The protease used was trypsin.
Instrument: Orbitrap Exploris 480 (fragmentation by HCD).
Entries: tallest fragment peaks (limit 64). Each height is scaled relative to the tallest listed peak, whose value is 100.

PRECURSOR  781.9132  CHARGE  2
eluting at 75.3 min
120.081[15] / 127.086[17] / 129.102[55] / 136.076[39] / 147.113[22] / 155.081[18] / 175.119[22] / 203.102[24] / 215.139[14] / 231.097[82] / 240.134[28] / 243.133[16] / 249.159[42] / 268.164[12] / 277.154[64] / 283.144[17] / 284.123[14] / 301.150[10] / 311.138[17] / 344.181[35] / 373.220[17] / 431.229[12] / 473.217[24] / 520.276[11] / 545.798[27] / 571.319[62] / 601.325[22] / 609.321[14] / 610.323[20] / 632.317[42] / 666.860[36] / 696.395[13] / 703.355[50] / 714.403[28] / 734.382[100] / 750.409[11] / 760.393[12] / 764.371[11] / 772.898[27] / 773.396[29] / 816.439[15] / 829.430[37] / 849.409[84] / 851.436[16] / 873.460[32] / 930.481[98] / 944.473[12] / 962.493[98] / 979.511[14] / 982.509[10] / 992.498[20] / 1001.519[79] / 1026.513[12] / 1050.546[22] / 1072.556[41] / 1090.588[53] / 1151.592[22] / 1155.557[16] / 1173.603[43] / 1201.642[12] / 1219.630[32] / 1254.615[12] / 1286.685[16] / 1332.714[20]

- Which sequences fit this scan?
  1) IYLTAAGGIAPTVC[Carbamidomethyl]R (confidence 90%)

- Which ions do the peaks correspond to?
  {"136.076": "Imm-Y", "175.119": "y1", "249.159": "a2", "277.154": "b2", "301.150": "internal-TAAG", "632.317": "y5", "703.355": "y6", "816.439": "y7", "873.460": "y8", "930.481": "y9", "1001.519": "y10", "1072.556": "y11", "1173.603": "y12", "1286.685": "y13"}

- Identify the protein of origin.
  Succinate CoA transferase (HMPREF2531_02046, A0A139LIJ9, Bacteroides intestinalis), residues 148 to 162 (not unique: other genes encoding it, 4).